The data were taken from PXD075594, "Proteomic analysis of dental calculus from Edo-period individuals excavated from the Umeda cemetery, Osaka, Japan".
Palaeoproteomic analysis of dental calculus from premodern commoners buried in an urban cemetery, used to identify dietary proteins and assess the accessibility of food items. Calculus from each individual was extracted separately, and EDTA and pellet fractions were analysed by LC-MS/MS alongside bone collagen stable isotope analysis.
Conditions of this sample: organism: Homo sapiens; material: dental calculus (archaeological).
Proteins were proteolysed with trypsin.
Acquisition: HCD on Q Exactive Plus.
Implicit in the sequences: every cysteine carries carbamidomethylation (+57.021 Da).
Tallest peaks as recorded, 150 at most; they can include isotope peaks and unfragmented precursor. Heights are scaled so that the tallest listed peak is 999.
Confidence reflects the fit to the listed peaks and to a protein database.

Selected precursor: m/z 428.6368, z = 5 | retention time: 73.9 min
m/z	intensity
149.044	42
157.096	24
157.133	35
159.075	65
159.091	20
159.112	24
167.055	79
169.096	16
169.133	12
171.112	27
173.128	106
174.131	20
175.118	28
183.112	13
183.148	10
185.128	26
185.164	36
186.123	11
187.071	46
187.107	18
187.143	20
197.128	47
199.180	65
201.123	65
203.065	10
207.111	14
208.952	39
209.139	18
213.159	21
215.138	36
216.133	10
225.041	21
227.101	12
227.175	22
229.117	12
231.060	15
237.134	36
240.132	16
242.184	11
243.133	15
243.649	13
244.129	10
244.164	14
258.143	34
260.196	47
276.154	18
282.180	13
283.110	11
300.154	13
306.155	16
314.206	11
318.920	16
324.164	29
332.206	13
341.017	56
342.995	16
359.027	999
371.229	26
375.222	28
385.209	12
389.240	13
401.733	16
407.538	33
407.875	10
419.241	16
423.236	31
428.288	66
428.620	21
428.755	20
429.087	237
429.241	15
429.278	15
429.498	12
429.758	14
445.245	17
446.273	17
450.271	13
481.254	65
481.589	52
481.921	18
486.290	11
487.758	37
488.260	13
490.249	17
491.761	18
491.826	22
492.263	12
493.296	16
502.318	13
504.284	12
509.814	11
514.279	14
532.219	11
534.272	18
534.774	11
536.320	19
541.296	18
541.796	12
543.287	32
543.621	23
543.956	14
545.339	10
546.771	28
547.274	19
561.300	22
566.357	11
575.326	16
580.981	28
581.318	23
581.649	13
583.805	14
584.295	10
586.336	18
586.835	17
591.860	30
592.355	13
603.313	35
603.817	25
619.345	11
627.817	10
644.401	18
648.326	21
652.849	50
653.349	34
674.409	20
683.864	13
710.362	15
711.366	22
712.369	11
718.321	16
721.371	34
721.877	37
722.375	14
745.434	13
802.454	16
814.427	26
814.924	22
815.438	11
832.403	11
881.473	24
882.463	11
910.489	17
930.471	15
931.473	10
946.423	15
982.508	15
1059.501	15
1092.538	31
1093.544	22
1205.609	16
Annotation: 276.154 y2+; 375.222 y3+; 490.249 y4+; 1092.538 y9+; 546.771 y9++; 1205.609 y10+; 603.313 y10++; 652.849 y11++; 721.371 y12++; 481.254 y12+++; 514.279 y13+++; 814.427 y14++; 543.287 y14+++; 580.981 y15+++; 157.096 b2+; 258.143 a3+; 481.589 y12+++ iso1; 481.921 y12+++ iso2; 543.621 y14+++ iso1; 543.956 y14+++ iso2; 547.274 y9++ iso1; 581.318 y15+++ iso1; 581.649 y15+++ iso2; 603.817 y10++ iso1; 653.349 y11++ iso1; 721.877 y12++ iso1; 722.375 y12++ iso2; 814.924 y14++ iso1; 1093.544 y9+ iso1
Candidate: VGELISVHVIPRPHN[Deamidated]DVEK [0.85]
PTMs: deamidation on N15
Chemical formula: C95H155N27O29
Calculated monoisotopic mass: 2138.1484 Da
Bond coverage: 11 of 18
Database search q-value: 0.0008